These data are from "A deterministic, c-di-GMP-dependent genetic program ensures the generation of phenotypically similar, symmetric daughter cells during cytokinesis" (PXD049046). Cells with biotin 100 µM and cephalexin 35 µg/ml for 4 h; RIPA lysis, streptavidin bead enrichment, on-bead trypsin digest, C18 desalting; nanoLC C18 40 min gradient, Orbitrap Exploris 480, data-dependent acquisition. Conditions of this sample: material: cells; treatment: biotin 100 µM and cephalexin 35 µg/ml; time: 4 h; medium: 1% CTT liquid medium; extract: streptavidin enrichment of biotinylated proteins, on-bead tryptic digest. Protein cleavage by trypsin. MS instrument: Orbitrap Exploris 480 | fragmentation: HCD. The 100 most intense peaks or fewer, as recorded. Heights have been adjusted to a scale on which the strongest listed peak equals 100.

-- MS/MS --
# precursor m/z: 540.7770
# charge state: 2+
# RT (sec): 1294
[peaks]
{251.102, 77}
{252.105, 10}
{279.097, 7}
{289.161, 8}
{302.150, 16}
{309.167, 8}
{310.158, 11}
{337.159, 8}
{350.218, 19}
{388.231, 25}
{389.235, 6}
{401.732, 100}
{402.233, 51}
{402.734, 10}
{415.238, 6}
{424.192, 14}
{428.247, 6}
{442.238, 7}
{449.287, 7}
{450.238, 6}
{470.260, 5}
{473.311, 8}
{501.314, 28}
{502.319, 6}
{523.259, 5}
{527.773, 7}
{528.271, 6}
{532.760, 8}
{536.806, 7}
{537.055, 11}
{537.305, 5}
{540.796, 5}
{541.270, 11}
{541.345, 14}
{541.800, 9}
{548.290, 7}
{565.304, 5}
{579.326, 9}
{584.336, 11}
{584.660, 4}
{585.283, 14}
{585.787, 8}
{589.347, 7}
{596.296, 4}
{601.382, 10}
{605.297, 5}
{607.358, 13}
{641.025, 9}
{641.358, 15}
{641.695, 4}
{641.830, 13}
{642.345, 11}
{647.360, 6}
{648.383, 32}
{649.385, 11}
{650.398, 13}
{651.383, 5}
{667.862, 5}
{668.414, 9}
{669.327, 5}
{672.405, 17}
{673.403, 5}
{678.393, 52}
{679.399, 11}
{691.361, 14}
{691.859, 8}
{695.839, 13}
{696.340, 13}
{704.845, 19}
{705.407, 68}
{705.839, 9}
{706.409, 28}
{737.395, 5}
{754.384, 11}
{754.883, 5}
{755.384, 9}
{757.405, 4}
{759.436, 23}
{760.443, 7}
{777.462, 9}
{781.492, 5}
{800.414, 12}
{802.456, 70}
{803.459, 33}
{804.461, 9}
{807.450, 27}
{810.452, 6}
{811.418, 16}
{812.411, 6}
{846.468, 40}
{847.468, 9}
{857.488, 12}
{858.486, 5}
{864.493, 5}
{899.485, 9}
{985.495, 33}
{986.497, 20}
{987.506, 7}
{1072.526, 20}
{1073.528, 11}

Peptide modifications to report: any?
Nope.

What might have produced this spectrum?
DYPGFIVNR
Chance of being right: 99%
Could also be: n/a

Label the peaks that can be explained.
401.732 (y(7)^2) | 251.102 (a(2)) | 802.456 (y(7)) | 705.407 (y(6)) | 402.233 (y(7)^2 isotope) | 803.459 (y(7) isotope) | 648.383 (y(5)) | 706.409 (y(6) isotope) | 501.314 (y(4)) | 388.231 (y(3)) | 302.150 (int PGF) | 649.385 (y(5) isotope) | 252.105 (a(2) isotope) | 402.734 (y(7)^2 2nd isotope) | 804.461 (y(7) 2nd isotope) | 289.161 (y(2)) | 279.097 (b(2)) | 389.235 (y(3) isotope) | 502.319 (y(4) isotope)

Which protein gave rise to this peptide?
3-hydroxybutyryl-CoA dehydrogenase (BHS09_18740, A0AAE6G0X1), residues 183 to 191; the same sequence is also encoded elsewhere (other genes: 1).